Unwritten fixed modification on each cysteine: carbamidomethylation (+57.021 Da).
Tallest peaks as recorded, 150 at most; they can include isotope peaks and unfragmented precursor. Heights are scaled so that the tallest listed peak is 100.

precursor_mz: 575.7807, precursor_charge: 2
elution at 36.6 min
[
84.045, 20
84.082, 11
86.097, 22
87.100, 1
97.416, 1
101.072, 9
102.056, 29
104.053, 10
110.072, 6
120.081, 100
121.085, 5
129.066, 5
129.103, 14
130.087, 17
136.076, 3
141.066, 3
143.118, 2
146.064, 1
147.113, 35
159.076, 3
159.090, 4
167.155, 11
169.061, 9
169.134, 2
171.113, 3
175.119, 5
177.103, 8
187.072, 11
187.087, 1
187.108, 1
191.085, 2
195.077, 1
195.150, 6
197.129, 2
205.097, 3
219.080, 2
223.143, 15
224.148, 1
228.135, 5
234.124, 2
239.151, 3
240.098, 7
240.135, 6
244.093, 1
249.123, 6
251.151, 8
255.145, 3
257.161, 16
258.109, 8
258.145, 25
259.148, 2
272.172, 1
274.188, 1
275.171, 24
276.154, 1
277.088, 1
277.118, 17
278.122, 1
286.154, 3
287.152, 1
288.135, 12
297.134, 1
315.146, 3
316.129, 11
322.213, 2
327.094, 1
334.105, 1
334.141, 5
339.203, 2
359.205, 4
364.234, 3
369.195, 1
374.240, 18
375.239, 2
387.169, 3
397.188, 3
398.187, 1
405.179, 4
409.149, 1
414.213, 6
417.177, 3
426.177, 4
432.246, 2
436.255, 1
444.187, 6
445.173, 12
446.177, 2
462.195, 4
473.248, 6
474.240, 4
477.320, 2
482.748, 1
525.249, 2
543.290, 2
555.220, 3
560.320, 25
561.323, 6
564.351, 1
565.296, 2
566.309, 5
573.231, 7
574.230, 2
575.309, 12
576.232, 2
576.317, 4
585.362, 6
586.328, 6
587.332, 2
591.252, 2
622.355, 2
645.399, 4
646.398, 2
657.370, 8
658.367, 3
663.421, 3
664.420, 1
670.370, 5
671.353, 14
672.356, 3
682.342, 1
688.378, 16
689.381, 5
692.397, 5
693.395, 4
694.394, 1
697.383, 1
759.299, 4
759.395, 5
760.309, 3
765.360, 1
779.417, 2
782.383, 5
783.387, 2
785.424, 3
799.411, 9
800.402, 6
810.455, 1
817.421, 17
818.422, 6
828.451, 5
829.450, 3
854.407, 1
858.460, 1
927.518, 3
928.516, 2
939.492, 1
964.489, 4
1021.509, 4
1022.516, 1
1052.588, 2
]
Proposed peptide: EGFEQWVQK
Conf.: very high, 99%
PTMs: none
Molecular formula: C53H75N13O16
Precursor mass error: +1.2 ppm
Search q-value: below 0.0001
Source protein: Ubiquinol oxidase subunit 2 (GPY51_11040, A0A6L9JNS8)
Position in protein: 229-237
Species: Photorhabdus laumondii
Stretches of unproven order: none
Peak assignments: imm F = 120.081, y1 = 147.113, a1 = 102.056, y4 = 560.320, y2-NH3 = 258.145, y2 = 275.171, imm E-H2O = 84.045, y3 = 374.240, y1-NH3 = 130.087, int FE = 277.118, y6 = 817.421, y5 = 688.378, y2-H2O = 257.161, y1-H2O = 129.103, y5-NH3 = 671.353, b4-H2O = 445.173, b2 = 187.072, imm K-NH3 = 84.082, b3-H2O = 316.129, b2-H2O = 169.061, imm Q = 101.072, y6-H2O = 799.411, int EQ = 258.109, int GF-CO = 177.103, int EQ-H2O = 240.098, b5-H2O = 573.231, int EQW = 444.187, y4 13C = 561.323, y6-NH3 = 800.402, y6 13C = 818.422, int FE-CO = 249.123, int QWV = 414.213, int VQ = 228.135, imm F 13C = 121.085, y5 13C = 689.381, b3 = 334.141, int FEQ = 405.179, int EQW-H2O = 426.177, y8 = 1021.509, y7 = 964.489, y7-NH3++ = 474.240, int GFEQ = 462.195, imm W = 159.090, y5-NH3 13C = 672.356, a2 = 159.076, int GF = 205.097, int FEQ-H2O = 387.169, int WV = 286.154, int QW = 315.146, y3 13C = 375.239, y4-NH3 = 543.290, b4-H2O 13C = 446.177, b5-H2O 13C = 574.230, y2-NH3 13C = 259.148, int FEQW = 591.252, y7++ = 482.748, y8 13C = 1022.516, int FE 13C = 278.122, int QW-CO = 287.152

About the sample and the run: The specimen is from Photorhabdus laumondii. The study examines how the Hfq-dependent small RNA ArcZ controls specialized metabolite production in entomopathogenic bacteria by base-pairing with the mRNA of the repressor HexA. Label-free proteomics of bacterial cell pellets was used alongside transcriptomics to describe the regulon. Peptides were generated by digestion with trypsin. Data were collected on Q Exactive.